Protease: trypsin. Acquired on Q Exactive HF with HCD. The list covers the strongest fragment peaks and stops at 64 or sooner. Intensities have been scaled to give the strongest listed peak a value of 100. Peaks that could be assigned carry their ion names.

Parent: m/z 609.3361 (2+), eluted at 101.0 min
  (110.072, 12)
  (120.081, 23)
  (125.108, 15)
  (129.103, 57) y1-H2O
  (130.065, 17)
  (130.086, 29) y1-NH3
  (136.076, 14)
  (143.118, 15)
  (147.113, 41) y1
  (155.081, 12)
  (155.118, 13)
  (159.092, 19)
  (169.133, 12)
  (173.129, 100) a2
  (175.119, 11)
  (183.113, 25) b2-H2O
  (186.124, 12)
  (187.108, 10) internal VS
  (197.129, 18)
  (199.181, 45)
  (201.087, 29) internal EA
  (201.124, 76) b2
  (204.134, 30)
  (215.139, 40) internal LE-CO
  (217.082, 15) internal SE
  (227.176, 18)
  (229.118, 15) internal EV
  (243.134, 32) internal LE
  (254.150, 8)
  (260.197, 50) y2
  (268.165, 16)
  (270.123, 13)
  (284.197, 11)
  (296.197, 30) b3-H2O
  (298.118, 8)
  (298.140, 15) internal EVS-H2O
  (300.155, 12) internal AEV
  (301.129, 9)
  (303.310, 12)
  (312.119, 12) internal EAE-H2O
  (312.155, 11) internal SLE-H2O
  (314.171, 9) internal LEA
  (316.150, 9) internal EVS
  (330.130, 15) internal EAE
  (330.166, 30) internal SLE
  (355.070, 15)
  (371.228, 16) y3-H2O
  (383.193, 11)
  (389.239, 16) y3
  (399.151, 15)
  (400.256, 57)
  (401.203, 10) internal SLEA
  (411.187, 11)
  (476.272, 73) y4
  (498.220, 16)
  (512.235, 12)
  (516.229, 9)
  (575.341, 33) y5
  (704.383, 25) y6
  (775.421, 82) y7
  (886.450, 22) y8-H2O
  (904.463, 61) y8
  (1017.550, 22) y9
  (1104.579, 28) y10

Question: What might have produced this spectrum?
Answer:
  LSLEAEVSELK - 99%